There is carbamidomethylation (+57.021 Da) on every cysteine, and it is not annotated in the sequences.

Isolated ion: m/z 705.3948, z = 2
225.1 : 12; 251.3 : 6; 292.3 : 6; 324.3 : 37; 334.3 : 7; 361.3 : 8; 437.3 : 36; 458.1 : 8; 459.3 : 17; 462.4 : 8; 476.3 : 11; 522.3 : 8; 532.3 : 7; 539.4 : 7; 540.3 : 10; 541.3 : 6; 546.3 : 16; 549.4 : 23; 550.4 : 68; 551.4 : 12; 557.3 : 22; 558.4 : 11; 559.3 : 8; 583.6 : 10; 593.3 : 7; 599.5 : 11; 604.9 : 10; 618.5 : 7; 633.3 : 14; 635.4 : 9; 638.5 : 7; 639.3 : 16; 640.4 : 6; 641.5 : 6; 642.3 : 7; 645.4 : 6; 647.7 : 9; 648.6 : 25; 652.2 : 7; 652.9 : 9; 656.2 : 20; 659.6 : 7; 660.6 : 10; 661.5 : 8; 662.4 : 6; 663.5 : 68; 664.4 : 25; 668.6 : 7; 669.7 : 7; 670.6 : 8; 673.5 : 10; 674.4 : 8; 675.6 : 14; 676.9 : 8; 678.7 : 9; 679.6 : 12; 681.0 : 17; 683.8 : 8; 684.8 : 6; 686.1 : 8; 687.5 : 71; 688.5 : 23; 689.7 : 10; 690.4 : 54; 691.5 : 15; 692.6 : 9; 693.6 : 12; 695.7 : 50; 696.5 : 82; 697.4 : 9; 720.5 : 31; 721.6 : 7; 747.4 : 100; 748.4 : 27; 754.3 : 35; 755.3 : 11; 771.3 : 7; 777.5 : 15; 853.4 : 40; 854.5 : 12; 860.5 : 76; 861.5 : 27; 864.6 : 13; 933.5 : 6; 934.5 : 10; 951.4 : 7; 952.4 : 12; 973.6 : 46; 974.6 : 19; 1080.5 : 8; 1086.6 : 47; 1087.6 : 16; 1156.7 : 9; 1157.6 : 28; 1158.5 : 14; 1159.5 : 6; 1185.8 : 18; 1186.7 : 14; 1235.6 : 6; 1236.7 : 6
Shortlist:
1) SHVIIIGGSSGGAVR (near certain, 99%)
Modifications: none
Matched intensity: 54%
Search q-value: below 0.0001
Observed mass: 1408.775 Da
Residues the ladder does not order: S1-H2, G11-V14
Interpreted peaks: 459.3 y5+, 546.3 y6+, 633.3 y7+, 690.4 y8+, 747.4 y9+, 860.5 y10+, 973.6 y11+, 1086.6 y12+, 1185.8 y13+, 593.3 y13++, 225.1 b2+, 324.3 b3+, 437.3 b4+, 550.4 b5+, 663.5 b6+, 720.5 b7+, 777.5 b8+, 864.6 b9+, 951.4 b10+, 1235.6 b14+, 532.3 b5-H2O+, 645.4 b6-H2O+, 933.5 b10-H2O+, 522.3 a5+, 635.4 a6+, 696.5 parent-H2O++, 551.4 b5+ iso1, 664.4 b6+ iso1, 691.5 y8+ iso1, 721.6 b7+ iso1, 748.4 y9+ iso1, 861.5 y10+ iso1, 974.6 y11+ iso1, 1087.6 y12+ iso1, 1186.7 y13+ iso1

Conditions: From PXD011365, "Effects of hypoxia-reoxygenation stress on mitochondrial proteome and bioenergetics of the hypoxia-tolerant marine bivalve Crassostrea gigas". organism=Magallana gigas. Recorded for this sample: material: gill mitochondria; extract: phosphoprotein-enriched mitochondrial proteins. The protease here was trypsin. Fragment m/z values are accurate only to about 0.5.